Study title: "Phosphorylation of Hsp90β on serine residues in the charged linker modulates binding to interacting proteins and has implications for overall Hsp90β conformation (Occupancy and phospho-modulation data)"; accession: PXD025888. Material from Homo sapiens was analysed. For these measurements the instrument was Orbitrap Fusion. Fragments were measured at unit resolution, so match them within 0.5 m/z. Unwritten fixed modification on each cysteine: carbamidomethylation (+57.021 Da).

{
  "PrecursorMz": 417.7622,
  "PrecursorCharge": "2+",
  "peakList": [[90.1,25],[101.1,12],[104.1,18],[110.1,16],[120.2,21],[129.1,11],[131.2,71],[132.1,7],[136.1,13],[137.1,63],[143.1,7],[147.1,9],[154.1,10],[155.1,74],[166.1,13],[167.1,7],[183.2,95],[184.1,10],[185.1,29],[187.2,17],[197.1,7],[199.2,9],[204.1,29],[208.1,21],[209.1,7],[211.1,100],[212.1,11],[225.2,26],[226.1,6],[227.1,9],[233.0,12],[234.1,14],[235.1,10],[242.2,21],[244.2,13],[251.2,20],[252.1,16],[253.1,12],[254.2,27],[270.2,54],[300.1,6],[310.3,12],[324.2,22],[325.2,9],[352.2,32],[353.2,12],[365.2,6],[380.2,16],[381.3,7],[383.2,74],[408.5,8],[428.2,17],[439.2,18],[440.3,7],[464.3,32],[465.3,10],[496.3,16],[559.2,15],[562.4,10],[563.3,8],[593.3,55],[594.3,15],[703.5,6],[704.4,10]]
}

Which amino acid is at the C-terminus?
That is lysine (K).

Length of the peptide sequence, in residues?
Residue count: 7.

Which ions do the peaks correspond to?
155.1  y1
270.2  y2
383.2  y3
496.3  y4
593.3  y5
242.2  b2
137.1  y1-H2O
365.2  y3-H2O
703.5  y6-H2O
704.4  y6-NH3
225.2  b2-NH3
594.3  y5 iso1

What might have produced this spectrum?
IQPILDK[+8.0142] [99%]

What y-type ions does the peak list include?
y1, y2, y3, y4 and y5.

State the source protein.
RAD50-interacting protein 1 (RINT1, Q6NUQ1), residues 355 to 361.

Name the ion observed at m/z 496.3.
At m/z 496.3 the ion is y4, which denotes the last 4 residues (ILDK), charge 1+.

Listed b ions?
b2.